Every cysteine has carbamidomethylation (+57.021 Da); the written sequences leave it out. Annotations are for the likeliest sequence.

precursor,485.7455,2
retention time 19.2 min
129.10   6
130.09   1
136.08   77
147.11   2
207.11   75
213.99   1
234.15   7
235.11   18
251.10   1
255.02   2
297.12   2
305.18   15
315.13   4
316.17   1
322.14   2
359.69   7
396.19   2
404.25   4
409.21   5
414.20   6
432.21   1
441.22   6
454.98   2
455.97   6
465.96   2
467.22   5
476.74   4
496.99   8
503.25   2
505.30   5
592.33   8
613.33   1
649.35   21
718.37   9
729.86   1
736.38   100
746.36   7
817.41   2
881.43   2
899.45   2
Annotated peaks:
m/z 129.10: y1-H2O
m/z 130.09: y1-NH3
m/z 136.08: imm Y
m/z 147.11: y1
m/z 207.11: a2
m/z 234.15: y2
m/z 235.11: b2
m/z 251.10: int YS
m/z 305.18: y3
m/z 316.17: y7-H2O^2
m/z 322.14: b3
m/z 359.69: y8-H2O^2
m/z 404.25: y4
m/z 441.22: y9-H2O^2
m/z 476.74: precursor-H2O^2
m/z 505.30: y5
m/z 592.33: y6
m/z 649.35: y7
m/z 718.37: y8-H2O
m/z 736.38: y8
m/z 881.43: y9-H2O
m/z 899.45: y9
Shortlist:
  AYSGSTVASK, 99%
Modifications: none
Monoisotopic mass: 969.4767 Da
Share of listed intensity explained: 87%
Cleavages seen: 9 of 9
Protein match: Protein FAM222A (FAM222A, Q5U5X8)
Protein's organism: Homo sapiens
Observed mass: 969.476 Da

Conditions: Sample origin: Homo sapiens. The peptides result from digestion with trypsin. Fragmentation | HCD.